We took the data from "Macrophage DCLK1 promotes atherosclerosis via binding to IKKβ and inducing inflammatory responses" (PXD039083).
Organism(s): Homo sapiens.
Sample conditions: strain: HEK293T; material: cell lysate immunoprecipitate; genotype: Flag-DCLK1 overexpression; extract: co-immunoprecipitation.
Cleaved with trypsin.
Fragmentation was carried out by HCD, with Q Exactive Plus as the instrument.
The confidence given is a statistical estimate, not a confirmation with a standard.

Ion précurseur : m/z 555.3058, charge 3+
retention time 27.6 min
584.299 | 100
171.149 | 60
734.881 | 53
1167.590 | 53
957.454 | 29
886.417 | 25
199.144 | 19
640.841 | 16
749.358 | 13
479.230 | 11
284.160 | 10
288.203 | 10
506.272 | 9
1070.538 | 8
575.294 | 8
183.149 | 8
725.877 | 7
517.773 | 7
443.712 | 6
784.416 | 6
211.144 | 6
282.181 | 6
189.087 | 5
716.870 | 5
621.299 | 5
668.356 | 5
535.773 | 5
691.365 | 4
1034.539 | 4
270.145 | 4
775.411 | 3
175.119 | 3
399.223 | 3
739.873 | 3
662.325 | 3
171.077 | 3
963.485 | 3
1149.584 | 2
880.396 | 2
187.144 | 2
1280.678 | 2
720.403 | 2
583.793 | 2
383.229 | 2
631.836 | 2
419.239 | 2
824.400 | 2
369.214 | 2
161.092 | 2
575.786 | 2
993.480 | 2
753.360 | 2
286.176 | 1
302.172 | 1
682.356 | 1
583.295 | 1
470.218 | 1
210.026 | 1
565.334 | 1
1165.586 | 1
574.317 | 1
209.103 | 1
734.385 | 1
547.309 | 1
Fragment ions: 175.119 -> y1 +R | 1167.590 -> y10 | 584.299 -> y10²⁺ | 1280.678 -> y11 +L | 640.841 -> y11²⁺ | 993.480 -> b8 | 575.294 -> b10²⁺ +GV | 575.786 -> y10-NH3²⁺ | 631.836 -> y11-H2O²⁺
Peptide: QVRLFDM[Oxidation]SGVRLAR (90%)
Mods: oxidation on M7 | Chemical formula: C71H122N24O20S | Monoisotopic mass: 1662.8988 Da | Precursor mass error: -1.9 ppm | Matched intensity: 33% | Bond coverage: 5 of 13 | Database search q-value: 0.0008 | Observed mass: 1662.896 Da | Residues the ladder does not order: Q1-R3, F5-S8, G9-V10, R11-A13